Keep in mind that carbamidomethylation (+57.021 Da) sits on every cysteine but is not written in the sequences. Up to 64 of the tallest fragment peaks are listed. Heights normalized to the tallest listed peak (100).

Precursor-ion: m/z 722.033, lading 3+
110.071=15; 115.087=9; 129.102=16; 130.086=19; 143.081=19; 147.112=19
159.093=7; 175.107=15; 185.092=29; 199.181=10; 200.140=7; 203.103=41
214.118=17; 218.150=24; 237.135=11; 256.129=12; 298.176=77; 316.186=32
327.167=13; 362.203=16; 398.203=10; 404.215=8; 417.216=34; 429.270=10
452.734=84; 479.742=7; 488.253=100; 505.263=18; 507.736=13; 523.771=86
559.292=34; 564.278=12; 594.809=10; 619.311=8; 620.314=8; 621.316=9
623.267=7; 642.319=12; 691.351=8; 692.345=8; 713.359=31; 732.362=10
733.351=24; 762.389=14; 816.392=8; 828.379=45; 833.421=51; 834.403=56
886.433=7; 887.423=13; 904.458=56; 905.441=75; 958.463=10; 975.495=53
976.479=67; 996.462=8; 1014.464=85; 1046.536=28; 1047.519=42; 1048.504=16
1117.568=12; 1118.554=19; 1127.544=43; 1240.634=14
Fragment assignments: {"110.071": "imm. H", "115.087": "internal-AA-CO", "129.102": "a1", "130.086": "y1-NH3", "143.081": "internal-AA", "147.112": "y1", "200.140": "a2", "214.118": "internal-AAA", "218.150": "y2", "362.203": "y4", "417.216": "y8^2+", "452.734": "y9^2+", "479.742": "b10-H2O^2+", "488.253": "y10^2+", "523.771": "y11^2+", "559.292": "y12^2+", "594.809": "y13^2+", "621.316": "b5", "692.345": "b6", "732.362": "y7", "816.392": "y8-NH3", "833.421": "y8", "886.433": "y9-H2O", "887.423": "y9-NH3", "904.458": "y9", "905.441": "b9", "958.463": "y10-NH3", "975.495": "y10", "976.479": "b10", "1046.536": "y11", "1047.519": "b11", "1117.568": "y12", "1118.554": "b12"}
ID: [Carbamyl]-LAQQHAAAAAAAAAATNQQGSAK (moderate, 70%)
Neutral mass: 2163.077 Da

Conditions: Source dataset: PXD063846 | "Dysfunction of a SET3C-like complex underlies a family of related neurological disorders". Organism of origin: Mus musculus. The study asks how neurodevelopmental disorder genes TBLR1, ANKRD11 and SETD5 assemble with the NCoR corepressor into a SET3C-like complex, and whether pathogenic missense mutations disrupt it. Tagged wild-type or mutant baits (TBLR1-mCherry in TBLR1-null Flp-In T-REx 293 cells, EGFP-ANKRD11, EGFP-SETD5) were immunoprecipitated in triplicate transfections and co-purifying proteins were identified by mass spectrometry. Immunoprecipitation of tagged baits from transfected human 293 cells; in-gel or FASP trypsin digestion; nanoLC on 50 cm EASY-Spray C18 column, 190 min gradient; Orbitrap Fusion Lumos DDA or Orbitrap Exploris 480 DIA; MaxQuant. Experimental condition: strain: Flp-In T-REx 293; material: cells; genotype: TBLR1 knockout; treatment: bait: wild-type TBLR1-mCherry. Enzyme: trypsin. The fragments were produced by HCD.